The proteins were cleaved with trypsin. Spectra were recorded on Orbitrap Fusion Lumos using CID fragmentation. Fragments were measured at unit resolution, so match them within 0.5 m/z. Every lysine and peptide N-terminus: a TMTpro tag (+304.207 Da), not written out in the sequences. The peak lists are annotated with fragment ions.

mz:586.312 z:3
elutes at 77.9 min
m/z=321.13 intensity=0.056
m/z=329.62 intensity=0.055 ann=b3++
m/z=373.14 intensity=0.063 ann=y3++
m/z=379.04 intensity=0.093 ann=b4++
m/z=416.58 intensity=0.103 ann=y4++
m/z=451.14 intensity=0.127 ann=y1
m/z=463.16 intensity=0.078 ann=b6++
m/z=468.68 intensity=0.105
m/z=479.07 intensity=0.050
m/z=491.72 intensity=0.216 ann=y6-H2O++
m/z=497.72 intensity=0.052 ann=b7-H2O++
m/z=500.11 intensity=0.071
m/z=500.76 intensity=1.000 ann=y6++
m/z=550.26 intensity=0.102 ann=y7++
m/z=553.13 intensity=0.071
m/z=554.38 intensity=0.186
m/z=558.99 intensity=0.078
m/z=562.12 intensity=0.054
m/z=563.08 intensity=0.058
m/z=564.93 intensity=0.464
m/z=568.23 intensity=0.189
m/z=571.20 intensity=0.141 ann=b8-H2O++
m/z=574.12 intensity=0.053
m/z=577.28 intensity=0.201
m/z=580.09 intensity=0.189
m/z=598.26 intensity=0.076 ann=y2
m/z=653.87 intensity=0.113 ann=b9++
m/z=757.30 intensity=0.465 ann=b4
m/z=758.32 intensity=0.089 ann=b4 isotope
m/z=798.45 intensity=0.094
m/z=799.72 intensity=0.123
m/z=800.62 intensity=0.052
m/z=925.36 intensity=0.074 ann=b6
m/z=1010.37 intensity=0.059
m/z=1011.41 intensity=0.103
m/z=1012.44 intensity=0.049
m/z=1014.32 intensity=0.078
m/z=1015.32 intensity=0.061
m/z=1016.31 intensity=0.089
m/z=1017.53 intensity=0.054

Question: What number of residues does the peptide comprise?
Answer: 10 residues.

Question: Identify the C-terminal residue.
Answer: Residue: lysine (K).

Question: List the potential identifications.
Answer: {"HSEVPASM[Oxidation]M[Oxidation]K": "99%"}

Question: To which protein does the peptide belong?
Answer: LINE-1 type transposase domain-containing protein 1 (L1td1, Q587J6), residues 35 to 44.

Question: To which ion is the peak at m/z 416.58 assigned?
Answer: mz=416.58; ion=y4++; description=the last 4 residues (SMMK), charge 2+

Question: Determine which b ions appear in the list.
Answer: b3, b4, b6 and b9.

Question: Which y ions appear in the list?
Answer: y1, y2, y3, y4, y6 and y7.